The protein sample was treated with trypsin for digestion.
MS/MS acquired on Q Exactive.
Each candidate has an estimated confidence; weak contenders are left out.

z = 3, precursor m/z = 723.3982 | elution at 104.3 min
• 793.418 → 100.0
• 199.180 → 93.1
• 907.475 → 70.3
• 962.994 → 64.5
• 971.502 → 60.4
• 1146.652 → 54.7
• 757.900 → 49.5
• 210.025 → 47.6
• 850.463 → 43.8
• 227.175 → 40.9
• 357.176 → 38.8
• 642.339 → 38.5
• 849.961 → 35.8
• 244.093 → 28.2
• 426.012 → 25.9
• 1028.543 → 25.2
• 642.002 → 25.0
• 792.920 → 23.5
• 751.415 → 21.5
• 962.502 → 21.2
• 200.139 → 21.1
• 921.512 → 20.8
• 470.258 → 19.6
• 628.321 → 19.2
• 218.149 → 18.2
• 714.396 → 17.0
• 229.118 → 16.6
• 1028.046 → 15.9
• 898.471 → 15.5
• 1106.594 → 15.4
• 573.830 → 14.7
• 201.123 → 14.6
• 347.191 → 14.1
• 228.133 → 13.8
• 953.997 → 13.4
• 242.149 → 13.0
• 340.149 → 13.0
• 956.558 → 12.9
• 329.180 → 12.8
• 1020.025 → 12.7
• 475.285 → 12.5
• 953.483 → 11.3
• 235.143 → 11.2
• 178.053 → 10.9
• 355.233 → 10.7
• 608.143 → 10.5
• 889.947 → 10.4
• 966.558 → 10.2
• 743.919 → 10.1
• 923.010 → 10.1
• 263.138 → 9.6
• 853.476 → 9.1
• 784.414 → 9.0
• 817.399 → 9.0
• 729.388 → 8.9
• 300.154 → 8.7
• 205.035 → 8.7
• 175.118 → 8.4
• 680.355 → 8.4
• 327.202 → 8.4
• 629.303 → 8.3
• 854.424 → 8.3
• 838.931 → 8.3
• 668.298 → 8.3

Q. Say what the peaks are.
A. a2 = 199.180, y2-H2O = 200.139, y2-NH3 = 201.123, y2 = 218.149, b2 = 227.175, QV internal = 228.133, DI internal = 229.118, LQ internal = 242.149, QD internal = 244.093, DIA internal = 300.154, y3-H2O = 329.180, y3 = 347.191, b3 = 355.233, LQD internal = 357.176, b4 = 470.258, y4 = 475.285, y10^2 = 573.830, y14^2 = 757.900, y15-H2O^2 = 784.414, y15^2 = 793.418, b16-NH3^2 = 838.931, y16^2 = 849.961, y16^2 13C = 850.463, y17-H2O^2 = 898.471, y17^2 = 907.475, y18-H2O^2 = 962.502, y18-NH3^2 = 962.994, y18^2 = 971.502, y19^2 = 1028.046, y19^2 13C = 1028.543, y10 = 1146.652

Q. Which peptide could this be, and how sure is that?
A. ILQDIASGSHPFSQVLKEAK, 99%

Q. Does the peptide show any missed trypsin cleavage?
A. 1 altogether: after K17.

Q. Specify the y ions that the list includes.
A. y2, y3, y4, y10, y14, y15, y16, y17, y18 and y19.

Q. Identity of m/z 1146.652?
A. m/z 1146.652 corresponds to y10, i.e. the last 10 residues (PFSQVLKEAK), charge 1+.

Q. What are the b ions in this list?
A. b2, b3 and b4.